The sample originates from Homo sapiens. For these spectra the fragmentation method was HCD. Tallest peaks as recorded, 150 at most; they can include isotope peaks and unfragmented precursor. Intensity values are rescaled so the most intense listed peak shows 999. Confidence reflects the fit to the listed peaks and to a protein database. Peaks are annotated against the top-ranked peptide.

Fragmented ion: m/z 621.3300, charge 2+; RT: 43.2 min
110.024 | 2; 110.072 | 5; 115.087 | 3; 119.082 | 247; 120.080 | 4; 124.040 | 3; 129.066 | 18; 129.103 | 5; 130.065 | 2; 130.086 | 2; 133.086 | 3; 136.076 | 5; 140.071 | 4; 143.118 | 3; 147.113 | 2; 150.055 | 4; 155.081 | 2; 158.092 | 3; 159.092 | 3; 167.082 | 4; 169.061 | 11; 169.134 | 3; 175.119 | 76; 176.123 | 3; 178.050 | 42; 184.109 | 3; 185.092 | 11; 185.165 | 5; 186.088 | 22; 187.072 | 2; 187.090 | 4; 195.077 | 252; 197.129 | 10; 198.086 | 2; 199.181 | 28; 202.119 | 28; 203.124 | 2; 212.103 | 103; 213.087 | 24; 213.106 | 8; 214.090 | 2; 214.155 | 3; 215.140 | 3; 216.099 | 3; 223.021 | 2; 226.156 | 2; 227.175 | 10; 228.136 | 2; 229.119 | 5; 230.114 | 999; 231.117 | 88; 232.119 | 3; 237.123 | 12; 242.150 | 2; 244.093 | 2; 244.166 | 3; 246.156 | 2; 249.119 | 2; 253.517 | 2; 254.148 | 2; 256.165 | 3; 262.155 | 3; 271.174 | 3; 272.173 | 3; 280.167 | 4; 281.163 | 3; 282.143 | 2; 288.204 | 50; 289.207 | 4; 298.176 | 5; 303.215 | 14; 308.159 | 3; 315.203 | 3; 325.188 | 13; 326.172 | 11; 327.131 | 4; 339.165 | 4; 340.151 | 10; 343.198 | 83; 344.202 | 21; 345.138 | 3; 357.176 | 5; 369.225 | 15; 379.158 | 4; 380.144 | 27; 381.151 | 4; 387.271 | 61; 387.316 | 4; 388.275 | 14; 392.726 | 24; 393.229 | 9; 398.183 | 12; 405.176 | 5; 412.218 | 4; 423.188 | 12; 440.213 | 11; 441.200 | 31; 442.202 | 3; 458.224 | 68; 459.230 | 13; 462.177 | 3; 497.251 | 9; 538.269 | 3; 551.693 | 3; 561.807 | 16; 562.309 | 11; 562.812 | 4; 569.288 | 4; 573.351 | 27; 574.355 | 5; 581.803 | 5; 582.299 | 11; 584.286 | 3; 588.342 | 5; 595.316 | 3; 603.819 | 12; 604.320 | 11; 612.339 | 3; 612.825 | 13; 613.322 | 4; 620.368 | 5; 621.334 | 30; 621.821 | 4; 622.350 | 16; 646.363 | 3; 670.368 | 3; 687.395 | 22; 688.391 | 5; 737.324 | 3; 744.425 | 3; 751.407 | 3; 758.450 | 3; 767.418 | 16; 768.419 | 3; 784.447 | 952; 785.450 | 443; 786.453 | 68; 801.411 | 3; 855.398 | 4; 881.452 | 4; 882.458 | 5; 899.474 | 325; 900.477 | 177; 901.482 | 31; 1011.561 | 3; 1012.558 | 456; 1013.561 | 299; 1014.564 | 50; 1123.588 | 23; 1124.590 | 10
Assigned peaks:
  175.119 y1 +R
  288.204 y2 +I
  387.271 y3 +V
  573.351 y4 +W
  687.395 y5 +N
  784.447 y6 +P
  392.726 y6++
  899.474 y7 +D
  1012.558 y8 +I
  230.114 b2 +TQ
  343.198 b3 +I
  458.224 b4 +D
  855.398 b7 +PNW
  158.092 y1-NH3
  271.174 y2-NH3
  670.368 y5-NH3
  767.418 y6-NH3
  1123.588 y9-NH3
  561.807 y9-H2O++
  212.103 b2-H2O
  213.087 b2-NH3
  325.188 b3-H2O
  326.172 b3-NH3
  440.213 b4-H2O
  441.200 b4-NH3
  202.119 a2
  315.203 a3
  612.825 parent-NH3++
  621.334 parent++
  214.155 internal QI-CO
  229.119 internal ID
  242.150 internal QI
  327.131 internal DPN
  357.176 internal QID
  398.183 internal PNW
  497.251 internal PNWV
  159.092 immonium W
  176.123 y1 13C
  203.124 a2 13C
  213.106 b2-H2O 13C
  214.090 b2-NH3 13C
  231.117 b2 13C
  232.119 b2 13C2
  289.207 y2 13C
  344.202 b3 13C
  388.275 y3 13C
  393.229 y6++ 13C
  442.202 b4-NH3 13C
  459.230 b4 13C
  562.309 y9-H2O++ 13C
  562.812 y9-H2O++ 13C2
  574.355 y4 13C
  613.322 parent-NH3++ 13C
  768.419 y6-NH3 13C
  785.450 y6 13C
  786.453 y6 13C2
  900.477 y7 13C
  901.482 y7 13C2
  1013.561 y8 13C
  1014.564 y8 13C2
  1124.590 y9-NH3 13C
Candidate: TQIDPNWVIR (prob. 90%)
Modifications: none | Elemental formula: C56H88N16O16 | Mass error: -8.8 ppm | Cleavages seen: 8 of 9 | Source protein: Thrombospondin-2 (THBS2, P35442) | Precursor neutral mass: 1240.645 Da